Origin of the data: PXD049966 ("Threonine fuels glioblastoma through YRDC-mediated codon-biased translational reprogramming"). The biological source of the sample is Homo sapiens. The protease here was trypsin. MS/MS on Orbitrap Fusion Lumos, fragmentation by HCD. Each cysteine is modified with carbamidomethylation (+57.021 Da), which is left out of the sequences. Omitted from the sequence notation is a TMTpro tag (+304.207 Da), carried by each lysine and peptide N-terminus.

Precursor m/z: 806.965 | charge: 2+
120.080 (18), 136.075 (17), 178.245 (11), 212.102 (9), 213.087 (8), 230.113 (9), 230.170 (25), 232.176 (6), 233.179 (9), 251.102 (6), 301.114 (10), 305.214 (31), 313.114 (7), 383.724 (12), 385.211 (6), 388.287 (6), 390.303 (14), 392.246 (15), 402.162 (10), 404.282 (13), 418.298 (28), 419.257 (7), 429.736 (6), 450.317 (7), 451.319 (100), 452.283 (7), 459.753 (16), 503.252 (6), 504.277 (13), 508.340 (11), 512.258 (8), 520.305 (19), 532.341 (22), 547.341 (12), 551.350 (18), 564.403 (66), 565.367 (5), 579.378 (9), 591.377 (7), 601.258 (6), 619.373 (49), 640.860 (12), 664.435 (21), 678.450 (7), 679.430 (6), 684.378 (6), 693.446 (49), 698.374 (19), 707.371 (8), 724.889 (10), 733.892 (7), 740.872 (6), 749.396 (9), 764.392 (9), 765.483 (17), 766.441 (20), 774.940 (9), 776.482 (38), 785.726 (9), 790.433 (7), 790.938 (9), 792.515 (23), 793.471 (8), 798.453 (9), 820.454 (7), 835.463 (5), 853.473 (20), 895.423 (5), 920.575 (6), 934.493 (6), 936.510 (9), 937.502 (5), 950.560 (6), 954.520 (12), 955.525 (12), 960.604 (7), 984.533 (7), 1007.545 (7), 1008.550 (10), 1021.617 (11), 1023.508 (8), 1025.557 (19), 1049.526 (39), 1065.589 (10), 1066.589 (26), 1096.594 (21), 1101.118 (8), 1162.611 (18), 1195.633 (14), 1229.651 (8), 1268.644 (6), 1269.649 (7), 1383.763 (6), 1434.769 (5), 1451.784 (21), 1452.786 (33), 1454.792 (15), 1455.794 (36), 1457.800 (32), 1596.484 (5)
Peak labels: 451.319 y1 +K, 564.403 y2 +I, 679.430 y3 +D, 793.471 y4 +N, 1066.589 y6 +CL, 1195.633 y7 +E, 418.298 b1 +I, 547.341 b2 +E, 707.371 b3 +C, 820.454 b4 +L, 934.493 b5 +N, 1049.526 b6 +D, 1162.611 b7 +I, 390.303 a1, 798.453 prec-NH3 2+, 305.214 whole tag
Peptide call: IECLNDIK
How sure: 99%
PTMs: only the fixed ones; Chemical formula: C58[13C]14H123N13[15N]4O21S; Share of listed intensity explained: 27%; Backbone bonds with an ion: 7 of 7; Stretches of unproven order: none
Likely interfering peptide: SQVFSTAADGQTQVEIK/3 at m/z 806.44, with 520.305 b2, 619.373 b3, 693.446 y3, 766.441 b4, 792.515 y4, 853.473 b5, 920.575 y5, 954.520 b6, 1021.617 y6, 1025.557 b7, 1096.594 b8, 1268.644 b10